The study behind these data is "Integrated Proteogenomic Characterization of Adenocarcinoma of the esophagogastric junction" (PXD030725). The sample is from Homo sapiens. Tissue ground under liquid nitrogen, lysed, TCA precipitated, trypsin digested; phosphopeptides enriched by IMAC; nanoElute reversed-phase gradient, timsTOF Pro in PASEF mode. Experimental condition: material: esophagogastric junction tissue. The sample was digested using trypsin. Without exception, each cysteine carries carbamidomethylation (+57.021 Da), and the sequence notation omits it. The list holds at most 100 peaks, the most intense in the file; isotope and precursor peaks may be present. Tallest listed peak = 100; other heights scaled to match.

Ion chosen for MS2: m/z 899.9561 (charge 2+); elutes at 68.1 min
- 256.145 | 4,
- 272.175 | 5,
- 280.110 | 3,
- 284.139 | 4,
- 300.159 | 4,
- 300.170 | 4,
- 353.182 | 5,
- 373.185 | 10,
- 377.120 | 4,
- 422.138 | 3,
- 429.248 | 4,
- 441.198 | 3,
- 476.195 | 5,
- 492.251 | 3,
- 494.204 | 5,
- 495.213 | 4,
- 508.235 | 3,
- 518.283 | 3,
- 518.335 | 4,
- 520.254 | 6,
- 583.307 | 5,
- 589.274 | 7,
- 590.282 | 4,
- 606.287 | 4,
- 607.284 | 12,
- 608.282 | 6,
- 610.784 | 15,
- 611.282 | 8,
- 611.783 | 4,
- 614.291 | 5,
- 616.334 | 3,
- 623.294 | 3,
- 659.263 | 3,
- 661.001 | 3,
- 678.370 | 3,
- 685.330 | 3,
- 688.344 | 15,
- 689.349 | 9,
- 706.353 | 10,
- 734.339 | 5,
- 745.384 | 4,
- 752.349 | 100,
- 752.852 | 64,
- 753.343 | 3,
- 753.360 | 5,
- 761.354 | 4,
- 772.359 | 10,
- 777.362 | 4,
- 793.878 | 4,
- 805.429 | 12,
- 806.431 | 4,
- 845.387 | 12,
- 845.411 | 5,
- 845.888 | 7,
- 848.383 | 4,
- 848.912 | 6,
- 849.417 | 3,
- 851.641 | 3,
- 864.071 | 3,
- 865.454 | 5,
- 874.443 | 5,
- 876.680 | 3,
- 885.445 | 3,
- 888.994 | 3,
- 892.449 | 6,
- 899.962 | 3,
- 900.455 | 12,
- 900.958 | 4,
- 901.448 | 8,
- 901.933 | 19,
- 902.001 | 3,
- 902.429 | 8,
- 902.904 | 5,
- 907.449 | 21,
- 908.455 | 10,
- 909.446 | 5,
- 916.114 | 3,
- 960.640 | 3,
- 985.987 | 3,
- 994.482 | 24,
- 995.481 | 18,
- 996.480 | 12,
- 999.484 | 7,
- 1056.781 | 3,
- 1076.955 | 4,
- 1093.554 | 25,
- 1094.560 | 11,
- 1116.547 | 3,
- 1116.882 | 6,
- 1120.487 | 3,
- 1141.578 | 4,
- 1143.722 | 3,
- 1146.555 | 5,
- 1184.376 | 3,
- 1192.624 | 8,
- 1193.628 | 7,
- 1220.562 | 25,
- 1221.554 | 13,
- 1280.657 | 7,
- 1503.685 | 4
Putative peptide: LVCFSVVSPSSFENVK
Posterior probability: 0.90
Mods: only the fixed ones
Molecular formula: C81H127N19O25S
Monoisotopic mass: 1797.8971 Da
Share of listed intensity explained: 32%
Backbone bonds with an ion: 7 of 15
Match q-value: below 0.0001
Peptide ends: one end was not made by the enzyme
Order taken from the database: L1-V2, P9-K16
Identified fragments: 1093.554 [y10]; 994.482 [y9]; 907.449 [y8]; 995.481 [y9 isotope]; 688.344 [b6-H2O]; 996.480 [y9 2nd isotope]; 607.284 [b5]; 805.429 [b7]; 1094.560 [y10 isotope]; 373.185 [b3]; 706.353 [b6]; 908.455 [y8 isotope]; 689.349 [b6-H2O isotope]; 1192.624 [y11]; 589.274 [b5-H2O]; 1193.628 [y11 isotope]; 520.254 [b4]; 892.449 [b8]; 608.282 [b5 isotope]; 494.204 [internal VCFS]; 874.443 [b8-H2O]; 806.431 [b7 isotope]; 590.282 [b5-H2O isotope]; 793.878 [y14++]